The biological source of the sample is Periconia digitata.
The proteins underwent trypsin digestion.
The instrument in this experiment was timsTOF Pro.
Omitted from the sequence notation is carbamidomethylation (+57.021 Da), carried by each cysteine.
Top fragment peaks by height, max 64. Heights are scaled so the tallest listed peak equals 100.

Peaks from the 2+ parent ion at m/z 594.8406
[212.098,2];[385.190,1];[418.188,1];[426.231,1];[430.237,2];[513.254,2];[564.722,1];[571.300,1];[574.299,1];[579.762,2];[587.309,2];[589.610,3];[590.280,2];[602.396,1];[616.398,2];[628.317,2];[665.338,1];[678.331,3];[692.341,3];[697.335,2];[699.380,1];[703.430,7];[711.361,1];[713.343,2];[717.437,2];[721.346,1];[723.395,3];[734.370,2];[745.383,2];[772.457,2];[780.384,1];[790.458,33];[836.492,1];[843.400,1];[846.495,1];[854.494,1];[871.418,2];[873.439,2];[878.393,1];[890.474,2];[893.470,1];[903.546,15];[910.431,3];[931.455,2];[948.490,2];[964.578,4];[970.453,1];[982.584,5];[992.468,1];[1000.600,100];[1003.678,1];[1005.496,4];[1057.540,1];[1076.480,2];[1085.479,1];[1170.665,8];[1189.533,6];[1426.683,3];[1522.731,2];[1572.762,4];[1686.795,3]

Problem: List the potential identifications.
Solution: STPLSTQTIIK
Confidence in the match: 99%
Close rivals: -

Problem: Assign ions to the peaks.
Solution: 602.396 [y5], 703.430 [y6], 790.458 [y7], 903.546 [y8], 1000.600 [y9], 587.309 [b6], 772.457 [y7-H2O], 982.584 [y9-H2O], 418.188 [internal STQT]

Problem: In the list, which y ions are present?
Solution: y5, y6, y7, y8 and y9.